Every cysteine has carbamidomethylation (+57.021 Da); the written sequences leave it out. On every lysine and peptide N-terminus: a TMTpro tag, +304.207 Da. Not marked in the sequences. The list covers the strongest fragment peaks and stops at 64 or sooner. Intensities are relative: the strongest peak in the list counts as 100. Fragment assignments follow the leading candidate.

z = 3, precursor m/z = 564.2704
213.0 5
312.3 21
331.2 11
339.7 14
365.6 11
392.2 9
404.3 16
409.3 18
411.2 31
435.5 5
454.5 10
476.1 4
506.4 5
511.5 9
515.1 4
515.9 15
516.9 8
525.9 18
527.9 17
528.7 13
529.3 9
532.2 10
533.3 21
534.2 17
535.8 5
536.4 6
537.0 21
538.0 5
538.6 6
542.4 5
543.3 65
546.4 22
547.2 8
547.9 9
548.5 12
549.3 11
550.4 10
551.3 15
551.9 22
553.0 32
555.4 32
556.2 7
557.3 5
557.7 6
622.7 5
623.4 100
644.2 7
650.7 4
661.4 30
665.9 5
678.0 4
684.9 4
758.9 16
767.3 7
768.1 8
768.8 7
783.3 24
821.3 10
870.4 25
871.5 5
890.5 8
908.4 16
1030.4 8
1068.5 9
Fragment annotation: 623.4 [y(5)] | 411.2 [y(3)] | 661.4 [b(3)] | 870.4 [y(7)] | 783.3 [y(6)] | 533.3 [b(2)] | 312.3 [y(2) or y(5)++] | 525.9 [b(6)-H2O++] | 908.4 [b(5)] | 758.9 [b(10)++] | 404.3 [b(1)] | 515.9 [y(8)++] | 821.3 [b(4)] | 392.2 [y(6)++] | 1068.5 [b(6)] | 1030.4 [y(8)] | 890.5 [b(5)-H2O] | 644.2 [y(10)++] | 871.5 [y(7) 13C]
Leading candidate: VEQCSCPDVHR, confident
Mods: only the fixed ones | Elemental formula: C62[13C]7H112N20[15N]2O23S2 | Monoisotopic mass: 1689.7888 Da | Cleavages seen: 8 of 10 | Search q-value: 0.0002 | Protein match: Somatomedin-B and thrombospondin type-1 domain-containing protein (Sbspon, Q3UPR9) | Organism: Mus musculus | Precursor neutral mass: 1689.789 Da | Residues the ladder does not order: P7-D8, V9-H10

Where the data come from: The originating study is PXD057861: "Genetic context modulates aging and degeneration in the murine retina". Sample source (organism): Mus musculus. Sample details: material: retina; mixed conditions: nine mouse strains at 4, 12 and 18 months, both sexes, plus pooled carrier channel. Protein digestion was performed with trypsin. The fragmentation method was CID, and the measurements were made on Orbitrap Eclipse. Fragment masses are of low resolution, good to about 0.5 m/z.